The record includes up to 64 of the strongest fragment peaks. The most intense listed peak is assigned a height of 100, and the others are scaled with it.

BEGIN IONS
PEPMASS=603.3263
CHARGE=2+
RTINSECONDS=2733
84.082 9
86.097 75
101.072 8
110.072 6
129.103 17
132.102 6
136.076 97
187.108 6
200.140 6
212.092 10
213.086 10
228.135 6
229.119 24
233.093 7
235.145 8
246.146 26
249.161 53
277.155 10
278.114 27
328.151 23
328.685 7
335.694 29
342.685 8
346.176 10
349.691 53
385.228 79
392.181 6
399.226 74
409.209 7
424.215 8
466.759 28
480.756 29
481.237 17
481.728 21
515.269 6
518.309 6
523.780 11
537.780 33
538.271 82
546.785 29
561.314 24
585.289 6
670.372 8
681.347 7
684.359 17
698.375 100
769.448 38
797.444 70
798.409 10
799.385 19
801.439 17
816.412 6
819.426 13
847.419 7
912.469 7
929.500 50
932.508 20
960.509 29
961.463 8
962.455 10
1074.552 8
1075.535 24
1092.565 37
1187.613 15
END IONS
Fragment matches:
y1: 132.102
y2: 246.146
y3: 409.209
y6: 801.439
y7: 929.500
y8: 1092.565
y8(2+): 546.785
b2: 277.155
b4: 561.314
b5: 698.375
b5(2+): 349.691
b6: 797.444
b6(2+): 399.226
b7: 960.509
b7(2+): 480.756
b8: 1074.552
b8(2+): 537.780
y2-H2O: 228.135
y2-NH3: 229.119
y3-NH3: 392.181
y7-NH3: 912.469
y8-NH3: 1075.535
y8-NH3(2+): 538.271
b5-NH3: 681.347
a2: 249.161
a6: 769.448
a7: 932.508
int(YN): 278.114
int(YQRH): 585.289
imm(L/I): 86.097
imm(Q): 101.072
imm(H): 110.072
imm(Y): 136.076
Interpretation: IYQRHVYNL (99%)
PTMs: none
Formula: C56H84N16O14
Theoretical neutral mass: 1204.6353 Da
Intensity explained: 71%
Backbone bonds with an ion: 8 of 8

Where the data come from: The material is from Homo sapiens. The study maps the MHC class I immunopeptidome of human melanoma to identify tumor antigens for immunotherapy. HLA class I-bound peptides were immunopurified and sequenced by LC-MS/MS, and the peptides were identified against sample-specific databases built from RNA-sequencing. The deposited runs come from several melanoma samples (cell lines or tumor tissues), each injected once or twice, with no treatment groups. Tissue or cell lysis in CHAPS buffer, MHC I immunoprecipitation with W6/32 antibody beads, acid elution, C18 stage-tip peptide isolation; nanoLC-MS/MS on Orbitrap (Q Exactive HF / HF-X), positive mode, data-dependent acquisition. Sample conditions: extract: MHC class I immunoprecipitated peptides. No protease step here; the peptides were measured undigested.